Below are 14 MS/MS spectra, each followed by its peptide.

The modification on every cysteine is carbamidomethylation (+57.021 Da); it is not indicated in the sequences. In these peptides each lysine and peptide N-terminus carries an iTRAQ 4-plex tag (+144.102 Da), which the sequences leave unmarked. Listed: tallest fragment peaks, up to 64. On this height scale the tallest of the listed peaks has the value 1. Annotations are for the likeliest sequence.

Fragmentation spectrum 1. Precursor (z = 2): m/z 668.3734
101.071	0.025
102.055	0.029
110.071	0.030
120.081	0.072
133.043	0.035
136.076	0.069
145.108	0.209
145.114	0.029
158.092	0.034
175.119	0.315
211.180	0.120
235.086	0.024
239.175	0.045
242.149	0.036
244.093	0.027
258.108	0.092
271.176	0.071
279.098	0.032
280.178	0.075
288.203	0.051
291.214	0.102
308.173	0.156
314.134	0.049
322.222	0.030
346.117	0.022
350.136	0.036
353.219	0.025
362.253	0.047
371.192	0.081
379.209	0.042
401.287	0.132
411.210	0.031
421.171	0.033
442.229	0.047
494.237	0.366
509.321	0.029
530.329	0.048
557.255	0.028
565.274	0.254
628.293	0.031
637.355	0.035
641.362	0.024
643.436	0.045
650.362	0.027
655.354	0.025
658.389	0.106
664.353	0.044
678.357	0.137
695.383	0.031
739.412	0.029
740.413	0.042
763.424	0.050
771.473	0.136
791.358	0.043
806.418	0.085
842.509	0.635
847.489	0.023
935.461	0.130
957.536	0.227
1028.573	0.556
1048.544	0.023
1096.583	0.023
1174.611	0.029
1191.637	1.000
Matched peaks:
175.119	y1 +R
288.203	y2 +I
401.287	y3 +I
530.329	y4 +E
658.389	y5 +Q
771.473	y6 +L
842.509	y7 +A
957.536	y8 +D
1028.573	y9 +A
308.173	b1 +Y
379.209	b2 +A
494.237	b3 +D
565.274	b4 +A
678.357	b5 +L
806.418	b6 +Q
935.461	b7 +E
1048.544	b8 +I
158.092	y1-NH3
271.176	y2-NH3
641.362	y5-NH3
280.178	a1
650.362	a5
242.149	internal LQ
258.108	internal QE
371.192	internal LQE
442.229	internal ALQE
101.071	Imm-Q
102.055	Imm-E
136.076	Imm-Y
145.108	tag ion
What it could be: {"YADALQEIIR": "99%"}
Chemical formula: C57[13C]3H98N15[15N]O18
Bonds covered: 9 of 9
Organism: Mus musculus

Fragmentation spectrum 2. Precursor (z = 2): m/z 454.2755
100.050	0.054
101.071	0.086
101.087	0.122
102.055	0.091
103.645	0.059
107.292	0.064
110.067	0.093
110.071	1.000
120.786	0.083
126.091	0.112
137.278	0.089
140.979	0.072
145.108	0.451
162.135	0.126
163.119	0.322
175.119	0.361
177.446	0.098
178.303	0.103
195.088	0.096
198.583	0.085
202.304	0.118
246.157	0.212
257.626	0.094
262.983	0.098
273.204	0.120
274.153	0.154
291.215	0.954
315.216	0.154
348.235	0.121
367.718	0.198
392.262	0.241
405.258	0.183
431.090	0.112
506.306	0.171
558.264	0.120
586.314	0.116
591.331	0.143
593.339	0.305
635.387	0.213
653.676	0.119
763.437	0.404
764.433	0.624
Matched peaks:
291.215	y1 +K
348.235	y2 +G
405.258	y3 +G
506.306	y4 +T
593.339	y5 +S
315.216	b2 +LG
273.204	y1-H2O
145.108	tag ion
What it could be: {"LGSTGGK": "95%"}
Chemical formula: C33[13C]6H70N10[15N]2O12
Bonds covered: 5 of 6

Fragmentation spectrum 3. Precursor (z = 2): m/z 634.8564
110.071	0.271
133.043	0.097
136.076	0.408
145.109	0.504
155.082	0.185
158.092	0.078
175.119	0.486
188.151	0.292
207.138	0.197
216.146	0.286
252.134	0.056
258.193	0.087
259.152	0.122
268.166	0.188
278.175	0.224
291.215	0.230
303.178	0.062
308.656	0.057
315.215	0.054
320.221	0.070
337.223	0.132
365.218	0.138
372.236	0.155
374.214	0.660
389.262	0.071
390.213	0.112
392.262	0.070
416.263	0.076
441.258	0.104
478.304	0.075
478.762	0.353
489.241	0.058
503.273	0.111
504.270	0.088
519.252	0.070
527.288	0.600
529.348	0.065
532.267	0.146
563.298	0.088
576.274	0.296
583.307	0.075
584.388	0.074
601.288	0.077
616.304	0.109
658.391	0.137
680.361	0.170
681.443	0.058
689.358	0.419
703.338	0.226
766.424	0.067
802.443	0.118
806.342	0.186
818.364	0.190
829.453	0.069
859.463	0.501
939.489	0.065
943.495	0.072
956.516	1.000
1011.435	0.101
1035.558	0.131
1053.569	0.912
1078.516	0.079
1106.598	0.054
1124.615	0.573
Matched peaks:
175.119	y1 +R
303.178	y2 +Q
374.214	y3 +A
489.241	y4 +D
576.274	y5 +S
689.358	y6 +L
802.443	y7 +I
859.463	y8 +G
956.516	y9 +P
478.762	y9++
1053.569	y10 +P
527.288	y10++
216.146	b1 +A
158.092	y1-NH3
939.489	y9-NH3
1035.558	y10-H2O
188.151	a1
155.082	internal PG
252.134	internal PPG
268.166	internal PGI
365.218	internal PPGI
478.304	internal PPGIL
583.307	internal PGILSD
145.109	tag ion
What it could be: {"APPGILSDAQR": "99%"}
Chemical formula: C52[13C]3H93N16[15N]O17
Bonds covered: 10 of 10

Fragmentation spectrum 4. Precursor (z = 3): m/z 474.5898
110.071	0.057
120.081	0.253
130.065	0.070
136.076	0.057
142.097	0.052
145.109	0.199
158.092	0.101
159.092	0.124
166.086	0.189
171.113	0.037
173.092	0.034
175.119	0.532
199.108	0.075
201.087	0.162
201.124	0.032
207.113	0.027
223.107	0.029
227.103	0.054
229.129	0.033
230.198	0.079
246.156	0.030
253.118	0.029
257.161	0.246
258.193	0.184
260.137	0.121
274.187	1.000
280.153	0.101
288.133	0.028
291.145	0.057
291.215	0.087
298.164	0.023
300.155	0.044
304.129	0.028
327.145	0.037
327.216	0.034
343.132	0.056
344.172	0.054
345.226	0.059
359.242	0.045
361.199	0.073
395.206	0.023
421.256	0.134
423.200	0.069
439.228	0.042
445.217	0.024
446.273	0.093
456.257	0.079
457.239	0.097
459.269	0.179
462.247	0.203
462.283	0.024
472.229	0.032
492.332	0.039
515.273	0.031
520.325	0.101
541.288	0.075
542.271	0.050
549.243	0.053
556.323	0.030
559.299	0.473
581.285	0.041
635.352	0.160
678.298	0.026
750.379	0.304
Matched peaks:
175.119	y1 +R
361.199	y2 +W
462.247	y3 +T
559.299	y4 +P
280.153	y4++
258.193	b1 +L
421.256	b2 +Y
520.325	b3 +V
635.352	b4 +D
750.379	b5 +D
158.092	y1-NH3
344.172	y2-NH3
445.217	y3-NH3
541.288	y4-H2O
542.271	y4-NH3
230.198	a1
492.332	a3
171.113	internal PT-CO
199.108	internal PT
260.137	internal TW-CO
288.133	internal TW
136.076	Imm-Y
159.092	Imm-W
145.109	tag ion
What it could be: {"LYVDDLPTWR": "99%"}
Chemical formula: C64[13C]3H100N15[15N]O18
Bonds covered: 9 of 9
Organism: Mus musculus

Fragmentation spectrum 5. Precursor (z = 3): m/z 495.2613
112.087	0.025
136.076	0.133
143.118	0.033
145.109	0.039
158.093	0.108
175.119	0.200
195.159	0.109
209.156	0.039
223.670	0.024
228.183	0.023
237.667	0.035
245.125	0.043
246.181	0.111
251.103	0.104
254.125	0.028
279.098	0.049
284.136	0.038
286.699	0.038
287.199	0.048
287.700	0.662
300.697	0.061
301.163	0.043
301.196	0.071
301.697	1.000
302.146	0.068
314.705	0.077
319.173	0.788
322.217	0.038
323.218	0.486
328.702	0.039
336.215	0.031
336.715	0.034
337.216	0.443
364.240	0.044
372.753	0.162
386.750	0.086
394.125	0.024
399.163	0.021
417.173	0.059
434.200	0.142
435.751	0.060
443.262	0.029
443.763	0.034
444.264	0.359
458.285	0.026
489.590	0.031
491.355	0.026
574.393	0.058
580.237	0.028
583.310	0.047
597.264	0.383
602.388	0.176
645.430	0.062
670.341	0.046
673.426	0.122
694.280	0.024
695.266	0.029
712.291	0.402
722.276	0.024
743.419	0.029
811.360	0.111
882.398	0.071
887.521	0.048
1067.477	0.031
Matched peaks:
175.119	y1 +R
319.173	y3 +GS
434.200	y4 +D
597.264	y5 +Y
712.291	y6 +D
811.360	y7 +V
882.398	y8 +A
1067.477	y10 +GQ
209.156	b1++ +K
237.667	b2++ +G
602.388	b3 +Q
301.697	b3++
673.426	b4 +A
337.216	b4++
386.750	b5++ +V
887.521	b6 +D
444.264	b6++
583.310	b8++ +YD
158.093	y1-NH3
245.125	y2-NH3
301.163	y3-H2O
302.146	y3-NH3
417.173	y4-NH3
580.237	y5-NH3
694.280	y6-H2O
695.266	y6-NH3
328.702	b4-NH3++
435.751	b6-NH3++
574.393	a3
645.430	a4
489.590	prec-NH3+++
251.103	internal DY-CO
279.098	internal DY
394.125	internal DYD
112.087	Imm-R-NH3
136.076	Imm-Y
145.109	tag ion
What it could be: {"KGQAVDYDGSR": "99%"}
Chemical formula: C57[13C]6H102N18[15N]2O21
Bonds covered: 9 of 10
Organism: Mus musculus

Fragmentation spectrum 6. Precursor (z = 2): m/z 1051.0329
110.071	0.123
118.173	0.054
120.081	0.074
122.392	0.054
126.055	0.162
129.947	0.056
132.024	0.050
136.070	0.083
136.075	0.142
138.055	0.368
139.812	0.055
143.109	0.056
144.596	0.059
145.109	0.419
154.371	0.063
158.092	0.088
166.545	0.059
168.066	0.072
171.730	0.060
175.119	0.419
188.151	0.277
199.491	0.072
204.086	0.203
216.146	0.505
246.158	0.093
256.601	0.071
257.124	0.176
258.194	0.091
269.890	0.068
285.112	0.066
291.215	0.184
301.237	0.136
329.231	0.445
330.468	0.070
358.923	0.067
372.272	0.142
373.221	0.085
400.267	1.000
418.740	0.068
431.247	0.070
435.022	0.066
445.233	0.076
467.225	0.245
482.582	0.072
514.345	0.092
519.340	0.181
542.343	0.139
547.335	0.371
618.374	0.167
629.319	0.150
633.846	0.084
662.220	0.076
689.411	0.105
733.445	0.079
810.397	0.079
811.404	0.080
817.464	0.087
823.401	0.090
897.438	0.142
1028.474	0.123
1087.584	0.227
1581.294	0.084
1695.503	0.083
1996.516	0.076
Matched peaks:
175.119	y1 +R
467.225	y3 +YE
810.397	y6 +TLE
897.438	y7 +S
1028.474	y8 +M
216.146	b1 +A
329.231	b2 +L
400.267	b3 +A
547.335	b4 +F
618.374	b5 +A
689.411	b6 +A
817.464	b7 +Q
158.092	y1-NH3
188.151	a1
301.237	a2
372.272	a3
519.340	a4
257.124	internal QQ
120.081	Imm-F
136.075	Imm-Y
145.109	tag ion
811.404	y6 isotope
What it could be: {"ALAFAAQQQMSTLEYER": "99%"}
Chemical formula: C89[13C]3H145N24[15N]O29S
Bonds covered: 12 of 16
Organism: Mus musculus

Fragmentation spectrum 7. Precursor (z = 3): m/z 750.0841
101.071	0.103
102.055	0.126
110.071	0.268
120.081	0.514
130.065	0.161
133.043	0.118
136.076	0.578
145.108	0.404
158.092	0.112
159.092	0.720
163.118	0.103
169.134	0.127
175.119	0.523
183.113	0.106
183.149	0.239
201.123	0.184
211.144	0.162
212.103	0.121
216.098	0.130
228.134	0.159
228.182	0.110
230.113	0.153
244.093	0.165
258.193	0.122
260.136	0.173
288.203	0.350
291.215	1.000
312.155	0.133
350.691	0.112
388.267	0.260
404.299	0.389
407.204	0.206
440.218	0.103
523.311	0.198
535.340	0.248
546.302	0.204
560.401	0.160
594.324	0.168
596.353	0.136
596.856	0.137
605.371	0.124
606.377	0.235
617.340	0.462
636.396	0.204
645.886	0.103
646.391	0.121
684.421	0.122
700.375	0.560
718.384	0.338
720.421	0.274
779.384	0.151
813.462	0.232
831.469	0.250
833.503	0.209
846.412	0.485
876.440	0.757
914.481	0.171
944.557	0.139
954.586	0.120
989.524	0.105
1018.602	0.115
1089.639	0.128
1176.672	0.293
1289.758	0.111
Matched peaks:
175.119	y1 +R
288.203	y2 +I
560.401	y3 +K
1018.602	y7
1089.639	y8 +A
1176.672	y9 +S
1289.758	y10 +L
260.136	b1 +D
407.204	b2 +F
617.340	b4 +PL
846.412	b6 +ND
158.092	y1-NH3
102.055	Imm-E
120.081	Imm-F
145.108	tag ion
What it could be: {"DFPLNDLLSATELDKIR": "99%"}
Chemical formula: C95[13C]6H166N24[15N]2O31
Bonds covered: 11 of 16
Organism: Mus musculus
Further peaks fit a co-eluting peptide: SLSNATIINEEVLNAMLK/3 at m/z 750.09, with y1 291.215, y2 404.299, y3 535.340, b4 546.302, y4 606.377, b6 718.384, y5 720.421, b7 831.469, y6 833.503, b8 944.557

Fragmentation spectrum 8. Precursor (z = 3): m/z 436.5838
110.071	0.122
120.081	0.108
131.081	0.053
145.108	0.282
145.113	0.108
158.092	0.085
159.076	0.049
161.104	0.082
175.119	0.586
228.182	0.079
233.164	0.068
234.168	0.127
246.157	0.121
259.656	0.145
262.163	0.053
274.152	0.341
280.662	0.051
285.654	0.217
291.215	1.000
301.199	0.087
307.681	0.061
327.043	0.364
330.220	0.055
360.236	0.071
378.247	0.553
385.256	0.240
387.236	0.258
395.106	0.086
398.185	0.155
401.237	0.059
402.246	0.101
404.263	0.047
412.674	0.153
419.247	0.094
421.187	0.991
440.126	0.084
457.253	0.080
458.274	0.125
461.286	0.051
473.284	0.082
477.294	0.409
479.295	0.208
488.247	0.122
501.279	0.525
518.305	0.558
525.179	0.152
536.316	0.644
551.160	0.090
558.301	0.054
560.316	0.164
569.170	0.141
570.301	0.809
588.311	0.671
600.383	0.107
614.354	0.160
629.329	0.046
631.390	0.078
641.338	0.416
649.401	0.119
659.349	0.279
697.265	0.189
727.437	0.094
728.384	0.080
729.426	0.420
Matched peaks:
291.215	y1 +K
378.247	y2 +S
479.295	y3 +T
536.316	y4 +G
649.401	y5 +I
274.152	b1 +E
387.236	b2 +L
501.279	b3 +N
588.311	b4 +S
659.349	b5 +A
360.236	y2-H2O
461.286	y3-H2O
518.305	y4-H2O
259.656	y4-H2O++
631.390	y5-H2O
570.301	b4-H2O
641.338	b5-H2O
246.157	a1
473.284	a3
560.316	a4
131.081	internal SA-CO
159.076	internal SA
145.108	tag ion
What it could be: {"ELNSAIGTSK": "99%"}
Chemical formula: C50[13C]6H98N14[15N]2O19
Bonds covered: 9 of 9
Organism: Mus musculus

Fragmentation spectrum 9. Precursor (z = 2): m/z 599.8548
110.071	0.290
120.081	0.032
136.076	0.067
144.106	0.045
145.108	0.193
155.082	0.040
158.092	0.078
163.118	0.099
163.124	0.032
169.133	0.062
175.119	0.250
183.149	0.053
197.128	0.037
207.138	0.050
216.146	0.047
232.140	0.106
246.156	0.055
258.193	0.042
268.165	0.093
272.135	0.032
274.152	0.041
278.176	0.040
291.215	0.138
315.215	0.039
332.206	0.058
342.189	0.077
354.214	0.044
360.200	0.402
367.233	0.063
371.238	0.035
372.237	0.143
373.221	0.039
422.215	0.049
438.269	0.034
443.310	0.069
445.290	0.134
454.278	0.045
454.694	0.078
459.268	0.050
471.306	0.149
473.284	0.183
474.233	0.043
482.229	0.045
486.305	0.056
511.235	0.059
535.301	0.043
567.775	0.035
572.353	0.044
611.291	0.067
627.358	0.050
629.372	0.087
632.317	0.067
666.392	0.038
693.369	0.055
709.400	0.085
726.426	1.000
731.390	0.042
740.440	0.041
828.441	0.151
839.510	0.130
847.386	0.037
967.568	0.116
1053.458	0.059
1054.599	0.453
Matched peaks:
175.119	y1 +R
459.268	y5
572.353	y6 +I
629.372	y7 +G
726.426	y8 +P
232.140	b1 +S
360.200	b2 +Q
473.284	b3 +L
627.358	b5 +PG
740.440	b6 +I
839.510	b7 +V
967.568	b9 +AG
158.092	y1-NH3
272.135	y3-NH3
709.400	y8-NH3
342.189	b2-H2O
332.206	a2
445.290	a3
155.082	internal PG
268.165	internal LPG
367.233	internal PGIV
438.269	internal PGIVA
145.108	tag ion
What it could be: {"SQLPGIVAGGR": "99%"}
Chemical formula: C49[13C]3H91N16[15N]O15
Bonds covered: 9 of 10
Organism: Mus musculus

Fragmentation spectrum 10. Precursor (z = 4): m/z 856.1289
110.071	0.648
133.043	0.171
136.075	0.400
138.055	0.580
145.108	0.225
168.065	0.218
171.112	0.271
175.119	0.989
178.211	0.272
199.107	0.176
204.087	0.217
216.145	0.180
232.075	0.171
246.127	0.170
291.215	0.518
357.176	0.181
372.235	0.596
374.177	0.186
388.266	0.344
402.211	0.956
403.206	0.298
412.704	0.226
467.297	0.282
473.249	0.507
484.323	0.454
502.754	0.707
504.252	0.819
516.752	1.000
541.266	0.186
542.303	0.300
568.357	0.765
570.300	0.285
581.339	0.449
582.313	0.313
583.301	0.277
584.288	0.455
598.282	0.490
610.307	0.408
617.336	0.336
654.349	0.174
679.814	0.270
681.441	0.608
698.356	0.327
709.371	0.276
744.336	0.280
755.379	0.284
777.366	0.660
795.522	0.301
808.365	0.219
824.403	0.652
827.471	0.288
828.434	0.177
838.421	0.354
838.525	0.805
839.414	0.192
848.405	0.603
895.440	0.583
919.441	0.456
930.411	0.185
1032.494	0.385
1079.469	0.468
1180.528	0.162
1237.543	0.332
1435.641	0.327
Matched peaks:
175.119	y1 +R
403.206	y4 +GGN
504.252	y5 +T
617.336	y6 +I
777.366	y7 +C
848.405	y8 +A
919.441	y9 +A
1079.469	y10 +C
1180.528	y11 +T
1237.543	y12 +G
1435.641	y14 +PT
216.145	b1 +A
402.211	b3 +AD
473.249	b4 +A
610.307	b5 +H
709.371	b6 +V
824.403	b7 +D
412.704	b7++
895.440	b8 +A
1032.494	b9 +H
516.752	b9++
598.282	b10++ +Y
679.814	b11++ +Y
744.336	b12++ +E
808.365	b13++ +Q
582.313	a5
171.112	internal PT-CO
199.107	internal PT
232.075	internal CA
357.176	internal PTGT
110.071	Imm-H
133.043	Imm-C(cam)
136.075	Imm-Y
145.108	tag ion
What it could be: {"AADAHVDAHYYEQNEQPTGTCAACITGGNR": "99%"}
Chemical formula: C138[13C]3H213N44[15N]O51S2
Bonds covered: 23 of 29
Organism: Mus musculus

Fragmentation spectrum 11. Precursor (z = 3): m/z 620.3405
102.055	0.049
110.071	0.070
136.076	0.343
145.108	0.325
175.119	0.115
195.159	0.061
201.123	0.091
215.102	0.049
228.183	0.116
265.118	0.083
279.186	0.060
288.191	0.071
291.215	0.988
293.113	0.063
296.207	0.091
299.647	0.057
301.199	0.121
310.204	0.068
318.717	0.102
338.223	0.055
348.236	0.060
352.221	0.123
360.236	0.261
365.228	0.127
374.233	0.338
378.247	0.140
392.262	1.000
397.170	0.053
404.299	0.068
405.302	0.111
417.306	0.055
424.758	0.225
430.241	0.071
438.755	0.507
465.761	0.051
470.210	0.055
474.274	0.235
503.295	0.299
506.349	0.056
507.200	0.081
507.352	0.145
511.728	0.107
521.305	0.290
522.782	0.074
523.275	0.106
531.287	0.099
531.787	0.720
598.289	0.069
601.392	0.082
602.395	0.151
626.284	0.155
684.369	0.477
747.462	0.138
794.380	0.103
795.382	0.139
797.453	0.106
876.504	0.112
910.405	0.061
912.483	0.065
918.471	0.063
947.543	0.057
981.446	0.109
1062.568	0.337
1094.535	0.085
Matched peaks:
291.215	y1 +K
392.262	y2 +T
521.305	y3 +E
684.369	y4 +Y
797.453	y5 +I
912.483	y6 +D
417.306	b1 +K
310.204	b3++ +TT
747.462	b4 +Q
374.233	b4++
876.504	b5 +E
438.755	b5++
947.543	b6 +A
474.274	b6++
1062.568	b7 +D
531.787	b7++
503.295	y3-H2O
601.392	b3-H2O
301.199	b3-H2O++
365.228	b4-H2O++
430.241	b5-NH3++
465.761	b6-NH3++
522.782	b7-H2O++
523.275	b7-NH3++
265.118	internal YE-CO
293.113	internal YE
102.055	Imm-E
136.076	Imm-Y
145.108	tag ion
What it could be: {"KTTQEADIYETK": "99%"}
Chemical formula: C73[13C]9H135N18[15N]3O27
Bonds covered: 10 of 11
Organism: Mus musculus

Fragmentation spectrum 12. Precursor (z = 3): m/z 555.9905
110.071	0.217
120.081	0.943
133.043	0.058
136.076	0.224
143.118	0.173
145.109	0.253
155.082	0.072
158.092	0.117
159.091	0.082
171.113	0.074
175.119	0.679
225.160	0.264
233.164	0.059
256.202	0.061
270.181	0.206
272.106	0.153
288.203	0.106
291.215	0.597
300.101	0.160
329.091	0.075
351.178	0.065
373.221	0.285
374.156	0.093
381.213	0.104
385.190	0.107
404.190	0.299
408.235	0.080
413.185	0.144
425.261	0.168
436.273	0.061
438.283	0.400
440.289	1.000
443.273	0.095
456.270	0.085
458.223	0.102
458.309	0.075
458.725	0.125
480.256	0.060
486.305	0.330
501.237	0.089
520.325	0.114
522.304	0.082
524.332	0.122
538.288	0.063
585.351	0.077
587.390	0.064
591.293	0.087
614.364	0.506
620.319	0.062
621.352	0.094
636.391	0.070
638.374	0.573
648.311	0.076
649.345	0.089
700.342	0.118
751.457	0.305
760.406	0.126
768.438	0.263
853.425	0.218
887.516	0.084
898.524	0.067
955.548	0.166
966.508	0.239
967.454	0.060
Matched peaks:
175.119	y1 +R
288.203	y2 +L
425.261	y3 +H
524.332	y4 +V
638.374	y5 +N
751.457	y6 +I
898.524	y7 +F
955.548	y8 +G
373.221	b2 +VE
486.305	b3 +I
614.364	b5 +AG
768.438	b7 +PG
158.092	y1-NH3
408.235	y3-NH3
621.352	y5-NH3
458.309	a3
155.082	internal GP
351.178	internal NVH
110.071	Imm-H
120.081	Imm-F
145.109	tag ion
What it could be: {"VEIAGPGFINVHLR": "99%"}
Chemical formula: C74[13C]3H124N21[15N]O19
Bonds covered: 11 of 13
Organism: Mus musculus

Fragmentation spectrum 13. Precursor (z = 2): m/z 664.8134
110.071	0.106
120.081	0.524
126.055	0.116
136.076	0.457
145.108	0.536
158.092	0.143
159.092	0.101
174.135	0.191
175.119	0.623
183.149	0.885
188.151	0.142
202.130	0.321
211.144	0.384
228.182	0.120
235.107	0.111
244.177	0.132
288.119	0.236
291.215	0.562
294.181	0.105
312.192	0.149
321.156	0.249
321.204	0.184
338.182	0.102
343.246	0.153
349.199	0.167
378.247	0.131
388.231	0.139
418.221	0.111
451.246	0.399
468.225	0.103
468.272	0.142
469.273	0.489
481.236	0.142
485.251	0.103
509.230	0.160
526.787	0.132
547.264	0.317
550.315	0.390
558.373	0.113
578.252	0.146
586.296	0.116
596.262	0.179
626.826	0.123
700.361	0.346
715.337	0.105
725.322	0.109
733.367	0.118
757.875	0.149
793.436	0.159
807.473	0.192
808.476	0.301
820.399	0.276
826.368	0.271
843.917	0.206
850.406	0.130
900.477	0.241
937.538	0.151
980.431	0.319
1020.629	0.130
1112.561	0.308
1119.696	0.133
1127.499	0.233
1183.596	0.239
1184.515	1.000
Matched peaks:
175.119	y1 +R
338.182	y2 +Y
485.251	y3 +F
586.296	y4 +T
733.367	y5 +F
820.399	y6 +S
980.431	y7 +C
1127.499	y8 +F
202.130	b1 +G
349.199	b2 +F
509.230	b3 +C
596.262	b4 +S
158.092	y1-NH3
321.156	y2-NH3
468.225	y3-NH3
578.252	b4-H2O
725.322	b5-H2O
826.368	b6-H2O
174.135	a1
321.204	a2
481.236	a3
120.081	Imm-F
136.076	Imm-Y
145.108	tag ion
What it could be: {"GFCSFTFYR": "99%"}
Chemical formula: C60[13C]3H85N14[15N]O15S
Bonds covered: 8 of 8
Organism: Mus musculus

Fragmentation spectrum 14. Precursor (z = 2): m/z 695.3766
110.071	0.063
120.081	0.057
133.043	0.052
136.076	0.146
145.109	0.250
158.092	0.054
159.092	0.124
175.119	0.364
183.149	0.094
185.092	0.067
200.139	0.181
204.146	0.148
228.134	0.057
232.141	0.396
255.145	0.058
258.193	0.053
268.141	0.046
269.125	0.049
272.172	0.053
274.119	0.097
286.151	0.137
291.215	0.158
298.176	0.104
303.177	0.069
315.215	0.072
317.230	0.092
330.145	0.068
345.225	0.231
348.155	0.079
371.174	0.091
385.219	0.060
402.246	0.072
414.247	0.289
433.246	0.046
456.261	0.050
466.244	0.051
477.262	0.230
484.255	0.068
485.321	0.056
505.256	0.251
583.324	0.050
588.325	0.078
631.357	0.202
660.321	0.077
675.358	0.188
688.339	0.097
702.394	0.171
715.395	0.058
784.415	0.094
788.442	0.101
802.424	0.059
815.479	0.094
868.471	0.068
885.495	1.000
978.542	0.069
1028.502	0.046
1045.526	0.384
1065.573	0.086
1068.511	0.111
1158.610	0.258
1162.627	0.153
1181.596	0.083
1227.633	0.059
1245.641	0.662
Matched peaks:
175.119	y1 +R
232.141	y2 +G
345.225	y3 +L
466.244	y8++
303.177	b2 +AS
588.325	b4 +RE
675.358	b5 +S
788.442	b6 +L
1045.526	b8 +QE
1158.610	b9 +L
158.092	y1-NH3
456.261	y4-H2O
1028.502	b8-NH3
145.109	tag ion
What it could be: {"ASRESLQELGR": "90%"}
Chemical formula: C54[13C]3H100N19[15N]O20
Bonds covered: 8 of 10
Organism: Mus musculus

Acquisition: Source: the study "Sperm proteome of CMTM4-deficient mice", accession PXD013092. This one is from Mus musculus. Conditions of this sample: material: sperm; itraq mix: Cmtm4 knockout and wild type. Protein cleavage by trypsin. MS instrument: Q Exactive.